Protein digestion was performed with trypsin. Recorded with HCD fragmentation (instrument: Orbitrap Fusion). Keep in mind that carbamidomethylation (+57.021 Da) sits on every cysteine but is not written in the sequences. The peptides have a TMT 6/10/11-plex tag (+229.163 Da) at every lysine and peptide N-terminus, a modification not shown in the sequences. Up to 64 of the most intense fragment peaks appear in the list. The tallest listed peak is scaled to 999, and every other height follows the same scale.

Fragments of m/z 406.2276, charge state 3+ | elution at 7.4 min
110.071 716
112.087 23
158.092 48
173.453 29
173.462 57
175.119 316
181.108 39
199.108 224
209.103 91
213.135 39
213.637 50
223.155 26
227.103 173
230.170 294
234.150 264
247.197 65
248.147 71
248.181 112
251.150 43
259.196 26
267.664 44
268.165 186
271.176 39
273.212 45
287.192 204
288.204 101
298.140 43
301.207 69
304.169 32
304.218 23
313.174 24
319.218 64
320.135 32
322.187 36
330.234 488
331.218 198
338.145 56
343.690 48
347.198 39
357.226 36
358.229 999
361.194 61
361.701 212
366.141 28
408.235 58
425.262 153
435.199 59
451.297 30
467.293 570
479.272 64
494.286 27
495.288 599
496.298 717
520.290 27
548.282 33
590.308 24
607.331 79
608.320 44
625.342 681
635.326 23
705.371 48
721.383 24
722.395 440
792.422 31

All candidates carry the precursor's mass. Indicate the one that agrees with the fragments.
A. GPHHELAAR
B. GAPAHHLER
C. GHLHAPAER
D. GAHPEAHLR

Option D: GAHPEAHLR.

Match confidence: fairly confident, 90%
Fragment assignments:
358.229  b_2
496.298  y_4
110.071  immonium H
625.342  y_5
495.288  b_3
467.293  a_3
330.234  a_2
722.395  y_6
175.119  y_1
230.170  whole tag
199.108  int PE-CO
361.701  y_6²⁺
287.192  b_1
227.103  int PE
425.262  y_3
288.204  y_2
209.103  int AH
607.331  y_5-H2O
248.147  b_3²⁺
479.272  y_4-NH3
361.194  b_5²⁺
435.199  int AHPE
408.235  y_3-NH3
338.145  int EAH
158.092  y_1-NH3
705.371  y_6-NH3
608.320  y_5-NH3
251.150  int HL
298.140  int PEA
181.108  int AH-CO
271.176  y_2-NH3
213.135  y_3²⁺
322.187  int AHL
548.282  int PEAHL
320.135  int EAH-H2O
304.169  y_5-H2O²⁺
792.422  b_6
223.155  int HL-CO
259.196  a_1
721.383  b_5
313.174  y_5²⁺
112.087  immonium R-NH3